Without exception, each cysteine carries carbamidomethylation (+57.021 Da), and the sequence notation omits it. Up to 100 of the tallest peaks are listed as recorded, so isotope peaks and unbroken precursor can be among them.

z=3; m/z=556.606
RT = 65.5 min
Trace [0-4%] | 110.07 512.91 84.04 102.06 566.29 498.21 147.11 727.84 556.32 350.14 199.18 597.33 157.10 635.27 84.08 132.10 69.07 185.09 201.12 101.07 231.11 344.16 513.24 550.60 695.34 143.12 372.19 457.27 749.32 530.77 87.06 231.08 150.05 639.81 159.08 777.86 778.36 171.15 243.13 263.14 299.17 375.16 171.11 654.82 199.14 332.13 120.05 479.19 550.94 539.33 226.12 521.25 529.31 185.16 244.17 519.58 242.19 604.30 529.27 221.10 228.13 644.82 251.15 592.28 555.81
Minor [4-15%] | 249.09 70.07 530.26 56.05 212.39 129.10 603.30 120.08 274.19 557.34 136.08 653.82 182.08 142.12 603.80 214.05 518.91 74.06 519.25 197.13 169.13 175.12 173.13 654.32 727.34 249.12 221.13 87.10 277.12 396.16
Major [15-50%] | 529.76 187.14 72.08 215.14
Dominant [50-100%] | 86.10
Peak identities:
y1 +R	175.12
y3 +CY	498.21
y4 +H	635.27
y5 +N	749.32
y5++	375.16
y8++ +PVL	529.76
y9++ +F	603.30
y10++ +T	653.82
y11++ +M(ox)	727.34
y12++ +T	777.86
y12+++	518.91
b2 +IT	215.14
y8-NH3++	521.25
y10-H2O++	644.82
y11-CH4SO++	695.34
b2-H2O	197.13
b3-H2O	344.16
b5-H2O	592.28
a2	187.14
parent-H2O+++	550.60
internal TM(ox)-CO	221.10
internal TF-CO	221.13
internal LN	228.13
internal TM(ox)-H2O	231.08
internal TF-H2O	231.11
internal TM(ox)	249.09
internal TF	249.12
internal TM(ox)T-H2O	332.13
internal TM(ox)T	350.14
internal M(ox)TF	396.16
imm P	70.07
imm V	72.08
imm T	74.06
imm L/I	86.10
imm N	87.06
imm H	110.07
imm F	120.08
imm Y	136.08
imm L/I isotope	87.10
y12+++ isotope	519.25
y12+++ 2nd isotope	519.58
y8++ isotope	530.26
y8++ 2nd isotope	530.77
parent-H2O+++ isotope	550.94
y9++ isotope	603.80
y9++ 2nd isotope	604.30
y10++ isotope	654.32
y10++ 2nd isotope	654.82
y11++ isotope	727.84
y12++ isotope	778.36
Putative peptide: ITM(ox)TFPVLNHCYR
Confidence: confident
Other possibilities: none in contention
Calculated mass: 1666.7960 Da
Bond coverage: 9 of 12
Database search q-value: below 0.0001
Protein match: 6-phosphogluconolactonase (CNAG_01216, J9VKE5)
Residues: 187-199
Precursor neutral mass: 1666.796 Da

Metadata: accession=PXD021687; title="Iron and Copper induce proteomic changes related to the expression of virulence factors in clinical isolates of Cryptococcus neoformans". The sample was taken from Cryptococcus neoformans VNI. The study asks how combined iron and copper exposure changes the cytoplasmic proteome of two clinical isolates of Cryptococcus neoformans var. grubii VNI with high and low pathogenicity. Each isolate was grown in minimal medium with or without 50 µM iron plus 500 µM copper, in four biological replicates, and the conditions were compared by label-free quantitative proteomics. Sample conditions: strain: clinical isolate 2807 (VNI); material: cytoplasmic protein extract of yeast cells; medium: minimal medium. Protease used: trypsin. The peptides were measured on Q Exactive HF.